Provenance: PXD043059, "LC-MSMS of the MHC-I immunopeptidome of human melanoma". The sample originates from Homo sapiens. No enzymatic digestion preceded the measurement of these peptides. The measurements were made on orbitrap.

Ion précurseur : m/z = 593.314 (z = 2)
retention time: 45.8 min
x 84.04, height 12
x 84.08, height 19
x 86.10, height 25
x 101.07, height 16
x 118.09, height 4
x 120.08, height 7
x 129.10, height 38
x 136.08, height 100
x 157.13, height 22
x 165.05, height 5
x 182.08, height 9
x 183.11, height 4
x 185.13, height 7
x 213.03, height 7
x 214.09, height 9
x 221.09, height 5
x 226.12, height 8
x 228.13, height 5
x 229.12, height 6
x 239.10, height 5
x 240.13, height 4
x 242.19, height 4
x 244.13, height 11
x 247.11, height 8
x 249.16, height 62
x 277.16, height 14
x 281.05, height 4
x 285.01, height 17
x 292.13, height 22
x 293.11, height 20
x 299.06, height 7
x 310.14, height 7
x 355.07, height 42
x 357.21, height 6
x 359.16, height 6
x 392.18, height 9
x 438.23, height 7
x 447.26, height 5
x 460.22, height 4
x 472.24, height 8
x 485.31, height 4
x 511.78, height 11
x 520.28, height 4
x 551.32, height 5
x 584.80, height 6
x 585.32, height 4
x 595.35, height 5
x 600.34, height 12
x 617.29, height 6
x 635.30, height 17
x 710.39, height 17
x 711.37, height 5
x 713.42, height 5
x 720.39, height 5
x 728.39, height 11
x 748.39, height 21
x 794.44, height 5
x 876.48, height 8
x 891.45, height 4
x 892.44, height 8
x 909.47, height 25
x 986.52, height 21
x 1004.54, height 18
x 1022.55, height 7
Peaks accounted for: y1 182.08, y2 310.14, y3 438.23, y4 551.32, y6 794.44, y7 909.47, y8 1022.55, y8++ 511.78, b2 277.16, b3 392.18, b4 520.28, b5 635.30, b6 748.39, b7 876.48, b8 1004.54, y2-H2O 292.13, y2-NH3 293.11, y7-H2O 891.45, y7-NH3 892.44, b5-H2O 617.29, b8-H2O 986.52, a2 249.16, a6 720.39, p-NH3++ 584.80, internal LD 229.12, internal LK 242.19, internal DK 244.13, internal LDK 357.21, internal DKD 359.16, internal LDKD 472.24, internal KDLK 485.31, imm(Q-NH3) 84.04, imm(K-NH3) 84.08, imm(L/I) 86.10, imm(Q) 101.07, imm(Y) 136.08
Rank 1: YLDKDLKQY - secure
Modifications: none | Explained intensity: 66% | Cleavages seen: 8 of 8 | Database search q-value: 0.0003 | Neutral mass: 1184.613 Da | Order not fixed by the main ion series: none